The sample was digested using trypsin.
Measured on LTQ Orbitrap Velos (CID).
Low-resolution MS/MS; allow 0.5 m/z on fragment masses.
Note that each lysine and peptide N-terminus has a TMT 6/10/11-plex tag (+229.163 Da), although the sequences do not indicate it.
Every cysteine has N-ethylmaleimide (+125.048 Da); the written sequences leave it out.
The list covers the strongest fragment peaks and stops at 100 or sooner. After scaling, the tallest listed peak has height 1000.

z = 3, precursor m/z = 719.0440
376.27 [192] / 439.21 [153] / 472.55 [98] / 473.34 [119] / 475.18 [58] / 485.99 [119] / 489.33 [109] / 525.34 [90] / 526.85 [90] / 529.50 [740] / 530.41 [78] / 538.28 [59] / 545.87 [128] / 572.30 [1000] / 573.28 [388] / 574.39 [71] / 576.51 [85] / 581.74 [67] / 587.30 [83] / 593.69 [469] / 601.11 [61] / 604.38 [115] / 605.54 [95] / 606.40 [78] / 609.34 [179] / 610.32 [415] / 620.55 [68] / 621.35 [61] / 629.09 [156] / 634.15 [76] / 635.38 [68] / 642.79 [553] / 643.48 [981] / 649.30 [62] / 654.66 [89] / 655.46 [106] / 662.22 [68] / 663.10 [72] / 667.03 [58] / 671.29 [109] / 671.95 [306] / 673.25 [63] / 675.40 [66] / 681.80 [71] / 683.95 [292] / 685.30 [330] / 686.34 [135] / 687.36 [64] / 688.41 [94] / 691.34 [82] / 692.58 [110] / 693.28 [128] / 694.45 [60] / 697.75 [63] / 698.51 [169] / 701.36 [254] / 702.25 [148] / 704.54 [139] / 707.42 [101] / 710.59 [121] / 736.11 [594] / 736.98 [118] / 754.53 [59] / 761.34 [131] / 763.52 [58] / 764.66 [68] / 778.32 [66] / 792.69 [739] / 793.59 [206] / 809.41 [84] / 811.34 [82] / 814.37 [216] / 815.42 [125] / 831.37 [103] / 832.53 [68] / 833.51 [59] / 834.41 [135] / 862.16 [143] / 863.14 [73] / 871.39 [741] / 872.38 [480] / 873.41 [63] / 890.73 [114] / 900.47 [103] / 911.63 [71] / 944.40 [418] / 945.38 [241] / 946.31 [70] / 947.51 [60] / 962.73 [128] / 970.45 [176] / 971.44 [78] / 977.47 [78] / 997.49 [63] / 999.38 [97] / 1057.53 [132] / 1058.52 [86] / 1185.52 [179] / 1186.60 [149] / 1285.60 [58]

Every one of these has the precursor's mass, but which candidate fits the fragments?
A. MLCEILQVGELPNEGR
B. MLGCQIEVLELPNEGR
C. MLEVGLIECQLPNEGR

The answer is A. Looking at matched b and y ions, we get 14 for A, 5 for B and 7 for C.

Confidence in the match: 99%
Assignments:
572.30 → y5
871.39 → y8
529.50 → b6²⁺
792.69 → b11²⁺
736.11 → b10²⁺
642.79 → b8²⁺
872.38 → y8 13C
944.40 → b5
573.28 → y5 13C
685.30 → y6
945.38 → b5 13C
814.37 → y7
1185.52 → b7
970.45 → y9
1186.60 → b7 13C
686.34 → y6 13C
1057.53 → b6
962.73 → b14²⁺
815.42 → y7 13C
485.99 → y9²⁺
671.29 → b9²⁺
831.37 → b4
1058.52 → b6 13C
971.44 → y9 13C
832.53 → b4 13C
475.18 → y4